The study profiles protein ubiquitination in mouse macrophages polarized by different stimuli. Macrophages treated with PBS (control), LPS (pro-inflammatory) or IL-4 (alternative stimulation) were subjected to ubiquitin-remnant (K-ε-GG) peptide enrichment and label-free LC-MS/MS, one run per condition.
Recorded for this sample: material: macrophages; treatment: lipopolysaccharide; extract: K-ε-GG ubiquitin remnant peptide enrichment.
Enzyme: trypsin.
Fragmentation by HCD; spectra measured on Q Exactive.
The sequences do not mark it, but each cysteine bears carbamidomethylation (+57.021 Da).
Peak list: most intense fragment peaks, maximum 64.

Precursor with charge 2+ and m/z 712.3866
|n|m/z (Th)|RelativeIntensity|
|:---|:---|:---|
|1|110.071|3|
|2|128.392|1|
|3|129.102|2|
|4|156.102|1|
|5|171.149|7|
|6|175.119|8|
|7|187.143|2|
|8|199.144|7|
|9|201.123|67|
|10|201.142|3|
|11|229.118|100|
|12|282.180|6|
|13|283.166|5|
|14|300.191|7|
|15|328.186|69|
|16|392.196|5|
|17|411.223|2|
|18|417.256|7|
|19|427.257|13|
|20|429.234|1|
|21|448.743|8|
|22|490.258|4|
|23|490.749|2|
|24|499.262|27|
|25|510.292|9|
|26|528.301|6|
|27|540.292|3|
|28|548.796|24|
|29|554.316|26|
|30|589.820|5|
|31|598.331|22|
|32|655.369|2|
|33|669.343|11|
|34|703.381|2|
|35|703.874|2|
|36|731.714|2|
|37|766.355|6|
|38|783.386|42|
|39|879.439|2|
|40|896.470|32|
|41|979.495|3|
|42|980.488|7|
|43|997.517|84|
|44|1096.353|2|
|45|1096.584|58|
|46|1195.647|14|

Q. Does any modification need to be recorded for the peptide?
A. Yes, it is modified: a diglycine remnant of ubiquitin on K10.

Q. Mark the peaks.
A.
y1: 175.12
y2: 417.26
y3: 554.32
y4: 669.34
y5: 783.39
y5^2+: 392.20
y6: 896.47
y6^2+: 448.74
y7: 997.52
y7^2+: 499.26
y8: 1096.58
y8^2+: 548.80
y9: 1195.65
y9^2+: 598.33
b2: 229.12
b3: 328.19
b4: 427.26
b5: 528.30
y5-NH3: 766.36
y6-NH3: 879.44
y7-NH3: 980.49
y7-H2O^2+: 490.26
y7-NH3^2+: 490.75
y9-NH3^2+: 589.82
b5-H2O: 510.29
a2: 201.12
a3: 300.19
precursor-H2O^2+: 703.38
precursor-NH3^2+: 703.87
int. VV-CO: 171.15
int. VV: 199.14
Imm-H: 110.07

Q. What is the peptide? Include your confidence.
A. DIVVTINDHK[+114.0429]R - 99%